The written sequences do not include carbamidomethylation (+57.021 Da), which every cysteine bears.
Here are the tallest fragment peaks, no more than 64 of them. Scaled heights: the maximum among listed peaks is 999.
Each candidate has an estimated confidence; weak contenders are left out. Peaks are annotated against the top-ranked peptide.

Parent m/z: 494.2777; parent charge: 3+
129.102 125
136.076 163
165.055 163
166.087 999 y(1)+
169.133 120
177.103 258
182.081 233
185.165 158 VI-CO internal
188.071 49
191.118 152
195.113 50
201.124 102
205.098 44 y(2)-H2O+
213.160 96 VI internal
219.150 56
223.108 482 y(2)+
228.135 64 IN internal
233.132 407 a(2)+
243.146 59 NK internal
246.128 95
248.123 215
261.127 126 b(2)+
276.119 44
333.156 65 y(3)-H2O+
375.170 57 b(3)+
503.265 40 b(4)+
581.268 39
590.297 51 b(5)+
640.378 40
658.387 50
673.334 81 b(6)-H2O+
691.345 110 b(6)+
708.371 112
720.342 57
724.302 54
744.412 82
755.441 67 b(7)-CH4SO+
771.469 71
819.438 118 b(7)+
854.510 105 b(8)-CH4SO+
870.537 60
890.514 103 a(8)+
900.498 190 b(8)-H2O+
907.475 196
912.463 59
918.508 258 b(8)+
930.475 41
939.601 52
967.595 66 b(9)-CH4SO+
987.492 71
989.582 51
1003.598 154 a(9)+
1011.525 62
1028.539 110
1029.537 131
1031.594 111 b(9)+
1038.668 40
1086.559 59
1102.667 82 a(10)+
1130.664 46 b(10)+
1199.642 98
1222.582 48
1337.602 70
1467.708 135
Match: M(ox)INKSTKVIVQGF (0.99)
Modifications: oxidation on M1
Molecular formula: C66H113N17O19S
Mass error: -0.4 ppm
Explained intensity: 53%
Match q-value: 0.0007
Source protein: Succinate--CoA ligase [ADP/GDP-forming] subunit alpha, mitochondrial (sucl-2, O02642)
Residues: 30-42
Taxon: Caenorhabditis elegans
Measured neutral mass: 1479.811 Da
Order taken from the database: M1-I2

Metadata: The sample material stems from Caenorhabditis elegans. Recorded for this sample: strain: syp-4::ha(ie29); gfp::cosa-1(meIs8); genotype: HA-tagged SYP-4, GFP-tagged COSA-1; material: meiotic nuclei from germline; time: young adult (48 hours after L1); medium: peptone-enriched nematode growth medium with E. coli OP50; treatment: bait: anti-HA antibody (SYP-4::HA); extract: anti-HA immunoprecipitation, in-gel digestion. Protein digestion was performed with chymotrypsin.